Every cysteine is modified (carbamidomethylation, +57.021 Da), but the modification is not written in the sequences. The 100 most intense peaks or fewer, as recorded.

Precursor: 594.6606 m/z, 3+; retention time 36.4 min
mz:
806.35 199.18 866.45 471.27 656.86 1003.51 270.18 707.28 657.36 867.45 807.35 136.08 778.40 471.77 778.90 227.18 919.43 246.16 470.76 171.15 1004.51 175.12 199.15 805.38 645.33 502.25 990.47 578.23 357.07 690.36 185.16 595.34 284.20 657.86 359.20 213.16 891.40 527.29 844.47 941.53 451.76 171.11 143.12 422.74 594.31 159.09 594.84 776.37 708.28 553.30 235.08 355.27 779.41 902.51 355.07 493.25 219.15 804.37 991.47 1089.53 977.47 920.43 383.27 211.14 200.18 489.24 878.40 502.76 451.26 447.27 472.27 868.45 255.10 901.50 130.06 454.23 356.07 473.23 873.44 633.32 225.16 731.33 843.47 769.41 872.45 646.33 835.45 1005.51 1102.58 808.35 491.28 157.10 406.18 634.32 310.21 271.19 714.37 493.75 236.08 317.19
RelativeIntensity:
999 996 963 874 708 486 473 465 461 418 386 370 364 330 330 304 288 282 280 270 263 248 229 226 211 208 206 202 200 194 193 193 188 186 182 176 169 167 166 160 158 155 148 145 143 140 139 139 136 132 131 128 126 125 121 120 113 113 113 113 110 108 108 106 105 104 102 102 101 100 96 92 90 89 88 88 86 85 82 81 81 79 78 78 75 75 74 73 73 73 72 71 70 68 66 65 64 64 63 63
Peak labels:
* 175.12 = y_1
* 359.20 = y_3
* 527.29 = y_5
* 866.45 = y_8
* 1003.51 = y_9
* 502.25 = y_9^2
* 1102.58 = y_10
* 656.86 = y_12^2
* 714.37 = y_13^2
* 778.40 = y_15^2
* 227.18 = b_2
* 284.20 = b_3
* 493.25 = y_9-H2O^2
* 199.18 = a_2
* 310.21 = int. PLV
* 447.27 = int. PLVH
* 200.18 = a_2 M+1
* 493.75 = y_9-H2O^2 M+1
* 502.76 = y_9^2 M+1
* 657.36 = y_12^2 M+1
* 657.86 = y_12^2 M+2
* 778.90 = y_15^2 M+1
* 779.41 = y_15^2 M+2
* 867.45 = y_8 M+1
* 868.45 = y_8 M+2
* 1004.51 = y_9 M+1
* 1005.51 = y_9 M+2
Matches: {"LLGADPLVHPNQPASPR": "confident, 99%"}
Mods: none
Formula: C79H128N24O23
Theoretical neutral mass: 1780.9584 Da
Precursor mass error: +0.9 ppm
Measured neutral mass: 1780.960 Da

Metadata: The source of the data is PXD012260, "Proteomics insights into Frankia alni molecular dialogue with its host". The sample material stems from Frankia alni ACN14a. Conditions of this sample: strain: ACN14a. The enzyme used for digestion was trypsin. The mass spectrometer was Q Exactive.